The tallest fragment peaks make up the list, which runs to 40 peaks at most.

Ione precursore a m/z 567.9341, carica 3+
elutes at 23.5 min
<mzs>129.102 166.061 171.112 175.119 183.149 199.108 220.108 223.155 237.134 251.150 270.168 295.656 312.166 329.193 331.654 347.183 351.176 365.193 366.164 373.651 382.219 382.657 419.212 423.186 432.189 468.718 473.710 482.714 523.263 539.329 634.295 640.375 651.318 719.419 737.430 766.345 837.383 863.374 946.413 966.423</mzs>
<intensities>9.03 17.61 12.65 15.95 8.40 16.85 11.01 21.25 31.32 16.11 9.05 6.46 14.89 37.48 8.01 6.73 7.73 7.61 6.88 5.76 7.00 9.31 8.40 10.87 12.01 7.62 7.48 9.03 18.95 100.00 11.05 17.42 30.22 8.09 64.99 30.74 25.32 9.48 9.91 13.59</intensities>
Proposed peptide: HLNKDQEADQSNFR (firm, 99%)
Mods: none
Elemental formula: C70H108N24O26
Theoretical neutral mass: 1700.7867 Da
Precursor error: -3.6 ppm
Matched intensity: 30%
Backbone bonds with an ion: 8 of 13
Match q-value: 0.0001
Neutral mass: 1700.780 Da
Residues whose order the peaks leave open: H1-L2, K4-Q6, S11-F13
Assigned peaks: 175.12: y1, 223.16: a2, 251.15: b2, 295.66: b5-H2O++, 347.18: b3-H2O, 365.19: b3, 523.26: y4, 634.30: y5-NH3, 651.32: y5, 766.35: y6, 837.38: y7, 966.42: y8
Probable co-eluting peptide: VHNSHSSNTPTPIPGR (3+, m/z 567.62): 237.13: b2, 329.19: y3, 351.18: b3, 539.33: y5, 640.38: y6, 737.43: y7, 863.37: b8

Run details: The sample was prepared from Marchantia polymorpha. The digesting enzyme was trypsin. Spectra were acquired by HCD fragmentation; the instrument was Orbitrap Exploris 480.